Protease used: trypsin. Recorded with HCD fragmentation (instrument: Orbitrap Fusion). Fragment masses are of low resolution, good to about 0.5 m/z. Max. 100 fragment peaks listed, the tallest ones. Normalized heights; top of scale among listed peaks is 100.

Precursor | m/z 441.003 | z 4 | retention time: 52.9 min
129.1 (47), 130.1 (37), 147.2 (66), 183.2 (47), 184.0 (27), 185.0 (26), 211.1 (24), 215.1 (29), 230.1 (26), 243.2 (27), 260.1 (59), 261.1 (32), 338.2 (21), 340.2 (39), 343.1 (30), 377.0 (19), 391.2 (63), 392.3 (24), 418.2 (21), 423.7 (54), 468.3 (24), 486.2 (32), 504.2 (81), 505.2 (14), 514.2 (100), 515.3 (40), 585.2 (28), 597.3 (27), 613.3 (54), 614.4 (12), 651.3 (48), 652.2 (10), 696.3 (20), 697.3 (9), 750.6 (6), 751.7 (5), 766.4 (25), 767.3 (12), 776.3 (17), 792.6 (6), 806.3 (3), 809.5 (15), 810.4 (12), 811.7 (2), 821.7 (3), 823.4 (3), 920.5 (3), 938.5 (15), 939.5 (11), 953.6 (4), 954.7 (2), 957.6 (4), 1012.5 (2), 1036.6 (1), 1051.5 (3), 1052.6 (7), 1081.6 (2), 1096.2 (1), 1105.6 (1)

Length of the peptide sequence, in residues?
15 residues in total.

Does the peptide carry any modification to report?
None.

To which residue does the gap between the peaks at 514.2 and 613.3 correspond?
Delta = 99.1; match: valine (V) (residue mass 99.1).

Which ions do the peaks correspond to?
514.2 b4
147.2 y1
260.1 y2
613.3 b5
129.1 y1-H2O or b2²⁺
515.3 b4 iso1
486.2 a4
597.3 y5
243.2 y2-NH3
468.3 y4
696.3 y6
809.5 y7
938.5 y8
614.4 b5 iso1
939.5 y8 iso1
697.3 y6 iso1
920.5 y8-H2O
823.4 b7
1051.5 y9
806.3 b7-NH3

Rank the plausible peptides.
VREEVPLELVEAHIK, near certain

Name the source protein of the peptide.
SWI/SNF related, matrix associated, actin dependent regulator of chromatin, subfamily c, member 1 L homeolog (smarcc1.L, Q7ZY22), residues 824 to 838 (other genes whose proteins hold it: 3).

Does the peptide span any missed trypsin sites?
1 missed, following R2.

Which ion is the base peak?
What appears at m/z 514.2 is b4, namely the first 4 residues (VREE), charge 1+.

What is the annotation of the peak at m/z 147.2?
The ion at m/z 147.2 is y1, corresponding to the last residue (K), charge 1+.